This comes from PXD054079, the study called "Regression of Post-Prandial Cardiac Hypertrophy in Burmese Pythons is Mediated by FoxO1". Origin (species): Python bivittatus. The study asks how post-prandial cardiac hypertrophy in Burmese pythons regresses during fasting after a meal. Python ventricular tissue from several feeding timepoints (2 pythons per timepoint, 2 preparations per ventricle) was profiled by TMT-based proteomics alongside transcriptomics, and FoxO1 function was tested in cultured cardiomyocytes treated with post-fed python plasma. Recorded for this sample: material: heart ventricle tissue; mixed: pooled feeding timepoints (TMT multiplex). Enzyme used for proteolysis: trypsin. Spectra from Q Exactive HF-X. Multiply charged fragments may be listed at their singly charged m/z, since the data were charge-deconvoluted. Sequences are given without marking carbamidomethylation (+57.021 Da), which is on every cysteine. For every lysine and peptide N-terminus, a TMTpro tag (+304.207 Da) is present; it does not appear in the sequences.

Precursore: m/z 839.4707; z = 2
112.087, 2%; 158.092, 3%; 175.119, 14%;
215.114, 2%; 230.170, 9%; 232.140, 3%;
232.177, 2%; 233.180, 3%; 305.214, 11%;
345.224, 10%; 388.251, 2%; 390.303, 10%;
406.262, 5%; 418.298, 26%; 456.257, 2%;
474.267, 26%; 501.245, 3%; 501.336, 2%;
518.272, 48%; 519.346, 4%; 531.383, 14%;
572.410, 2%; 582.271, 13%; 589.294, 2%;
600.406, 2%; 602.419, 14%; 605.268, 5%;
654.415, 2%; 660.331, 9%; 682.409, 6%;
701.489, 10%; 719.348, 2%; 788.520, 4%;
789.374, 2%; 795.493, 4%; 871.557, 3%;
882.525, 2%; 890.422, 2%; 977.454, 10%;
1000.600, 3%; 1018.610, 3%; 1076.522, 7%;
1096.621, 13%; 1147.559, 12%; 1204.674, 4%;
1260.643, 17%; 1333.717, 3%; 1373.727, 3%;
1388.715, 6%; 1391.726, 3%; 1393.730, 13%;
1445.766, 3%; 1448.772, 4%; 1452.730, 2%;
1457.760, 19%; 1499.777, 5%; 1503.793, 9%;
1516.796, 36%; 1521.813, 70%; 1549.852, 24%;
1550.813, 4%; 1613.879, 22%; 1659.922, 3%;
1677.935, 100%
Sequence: LLAVSTEADEIGR
Probability: 0.99
Molecular formula: C66[13C]7H125N17[15N]2O25; Error: -0.1 ppm; Share of listed intensity explained: 48%; Bond coverage: 12 of 12; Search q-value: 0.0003; Protein match: Nondiscriminating glutamyl-tRNA synthetase EARS2, mitochondrial (EARS2, A0A9F5N0L1); Protein positions: 390-402; Species: Python bivittatus; Observed mass: 1676.927 Da; Residues whose order the peaks leave open: none
Fragment ions: 175.119 (y1 +R), 232.140 (y2 +G), 345.224 (y3 +I), 474.267 (y4 +E), 589.294 (y5 +D), 660.331 (y6 +A), 789.374 (y7 +E), 890.422 (y8 +T), 977.454 (y9 +S), 1076.522 (y10 +V), 1147.559 (y11 +A), 1260.643 (y12 +L), 418.298 (b1 +L), 531.383 (b2 +L), 602.419 (b3 +A), 701.489 (b4 +V), 788.520 (b5 +S), 1018.610 (b7 +TE), 1204.674 (b9 +AD), 1333.717 (b10 +E), 158.092 (y1-NH3), 215.114 (y2-NH3), 456.257 (y4-H2O), 871.557 (b6-H2O), 1000.600 (b7-H2O), 390.303 (a1), 1677.935 (precursor), 112.087 (imm R-NH3), 305.214 (cleaved tag)